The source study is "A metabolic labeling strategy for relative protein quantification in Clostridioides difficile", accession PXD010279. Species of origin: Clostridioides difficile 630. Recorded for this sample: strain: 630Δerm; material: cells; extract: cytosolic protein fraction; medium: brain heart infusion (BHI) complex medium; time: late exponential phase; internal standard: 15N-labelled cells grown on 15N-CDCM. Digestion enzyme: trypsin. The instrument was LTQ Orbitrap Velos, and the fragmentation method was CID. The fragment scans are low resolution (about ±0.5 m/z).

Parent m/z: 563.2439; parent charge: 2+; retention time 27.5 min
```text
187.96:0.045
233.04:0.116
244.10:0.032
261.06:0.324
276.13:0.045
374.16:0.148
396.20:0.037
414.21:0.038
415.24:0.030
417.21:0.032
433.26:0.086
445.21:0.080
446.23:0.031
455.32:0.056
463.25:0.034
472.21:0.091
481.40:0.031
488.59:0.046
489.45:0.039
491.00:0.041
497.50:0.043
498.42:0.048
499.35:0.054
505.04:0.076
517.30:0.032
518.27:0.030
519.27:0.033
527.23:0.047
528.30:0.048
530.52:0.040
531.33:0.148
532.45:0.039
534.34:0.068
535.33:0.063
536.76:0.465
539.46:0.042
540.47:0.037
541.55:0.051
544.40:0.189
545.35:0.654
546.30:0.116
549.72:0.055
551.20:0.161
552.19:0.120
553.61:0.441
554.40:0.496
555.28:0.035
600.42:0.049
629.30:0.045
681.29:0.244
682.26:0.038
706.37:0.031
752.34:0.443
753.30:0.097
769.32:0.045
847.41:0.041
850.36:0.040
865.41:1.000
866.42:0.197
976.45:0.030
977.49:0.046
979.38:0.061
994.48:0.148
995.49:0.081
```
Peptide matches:
1. MELAEM(ox)EEK (99%)
PTMs: oxidation on M6
Molecular formula: C45H76N10O19S2
Theoretical neutral mass: 1124.4730 Da
Mass error: +0.3 ppm
Bond coverage: 7 of 8
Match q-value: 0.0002
Protein match: Peptide chain release factor 1 (prfA, Q180Y2)
Location: 79-87
Organism: Clostridioides difficile
Measured neutral mass: 1124.473 Da
Residues the ladder does not order: M6-E7
Labelled peaks:
865.41,y7
554.40,precursor-H2O++
752.34,y6
261.06,b2
681.29,y5
866.42,y7 isotope
994.48,y8
374.16,b3
552.19,y4
233.04,a2
753.30,y6 isotope
433.26,y7++
995.49,y8 isotope
445.21,b4
979.38,b8
977.49,y8-NH3
276.13,y2
847.41,y7-H2O
850.36,b7
682.26,y5 isotope
417.21,a4
446.23,b4 isotope
976.45,y8-H2O